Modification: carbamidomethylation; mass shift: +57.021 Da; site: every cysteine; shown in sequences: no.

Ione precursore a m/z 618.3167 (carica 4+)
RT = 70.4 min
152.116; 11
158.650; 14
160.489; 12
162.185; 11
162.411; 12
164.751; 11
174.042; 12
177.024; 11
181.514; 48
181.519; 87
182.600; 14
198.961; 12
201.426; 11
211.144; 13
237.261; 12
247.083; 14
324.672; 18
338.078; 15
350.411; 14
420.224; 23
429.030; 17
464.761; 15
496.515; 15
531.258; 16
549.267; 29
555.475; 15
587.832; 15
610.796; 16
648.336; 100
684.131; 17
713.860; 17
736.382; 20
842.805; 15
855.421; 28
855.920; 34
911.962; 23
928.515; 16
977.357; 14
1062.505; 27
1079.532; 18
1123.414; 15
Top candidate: YTVRDPACVKDFLSGIVEWSK
Chance of being right: 0.90
Monoisotopic mass: 2469.2362 Da; Precursor mass error: +0.6 ppm; Explained intensity: 35%; Bond coverage: 5 of 20; Protein match: Trehalose 6-phosphate phosphatase (CHLRE_12g497750v5, A8JGL2); Protein positions: 335-355; Measured neutral mass: 2469.238 Da; Order not fixed by the main ion series: Y1-V9, K10-G15, W19-K21
Ion assignments: y3 = 420.224 | y4 = 549.267 | y5 = 648.336 | y5(2+) = 324.672 | b9 = 1062.505 | b15(2+) = 855.421 | b16(2+) = 911.962 | y4-18 = 531.258 | b15(2+) iso1 = 855.920

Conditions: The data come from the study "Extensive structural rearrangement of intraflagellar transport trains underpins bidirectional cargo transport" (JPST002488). Organism of origin: Chlamydomonas reinhardtii. Sample details: strain: CC-4422 (dhc1b-3, mt+); genotype: dhc1b-3 temperature-sensitive dynein-2 heavy chain mutant; material: cilia; treatment: 34 °C for 10 hours, in situ DSSO cross-linking; medium: Tris-acetate-phosphate (TAP); extract: DSSO cross-linked peptides, size exclusion chromatography fraction; fraction: SEC C4. The sample was digested using trypsin. Instrument of acquisition: Orbitrap Eclipse.